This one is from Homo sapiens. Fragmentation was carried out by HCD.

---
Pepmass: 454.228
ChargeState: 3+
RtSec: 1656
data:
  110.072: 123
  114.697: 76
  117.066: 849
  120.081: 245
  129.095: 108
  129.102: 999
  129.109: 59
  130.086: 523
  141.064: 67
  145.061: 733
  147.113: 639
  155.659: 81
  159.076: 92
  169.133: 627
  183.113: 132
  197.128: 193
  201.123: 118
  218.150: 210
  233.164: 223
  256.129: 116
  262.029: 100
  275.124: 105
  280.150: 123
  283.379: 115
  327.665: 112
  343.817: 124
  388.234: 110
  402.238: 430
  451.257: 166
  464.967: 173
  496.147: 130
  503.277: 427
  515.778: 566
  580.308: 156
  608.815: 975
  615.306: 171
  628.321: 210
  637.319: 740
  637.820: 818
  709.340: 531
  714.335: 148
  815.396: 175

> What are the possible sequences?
{"SGGEERLETPSAK": "very strong, 99%"}

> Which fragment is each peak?
m/z 117.066: a_2
m/z 129.102: y_1-H2O
m/z 130.086: y_1-NH3
m/z 141.064: int. SA-H2O
m/z 145.061: b_2
m/z 147.113: y_1
m/z 159.076: int. SA
m/z 201.123: y_2-NH3
m/z 218.150: y_2
m/z 256.129: int. PSA
m/z 402.238: y_4
m/z 451.257: y_8 2+
m/z 503.277: y_5
m/z 515.778: y_9 2+
m/z 580.308: y_10 2+
m/z 608.815: y_11 2+
m/z 615.306: y_6-NH3
m/z 628.321: y_12-H2O 2+
m/z 637.319: y_12 2+
m/z 637.820: y_12 2+ 13C

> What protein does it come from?
Long-chain specific acyl-CoA dehydrogenase, mitochondrial (ACADL, P28330), residues 30 to 42.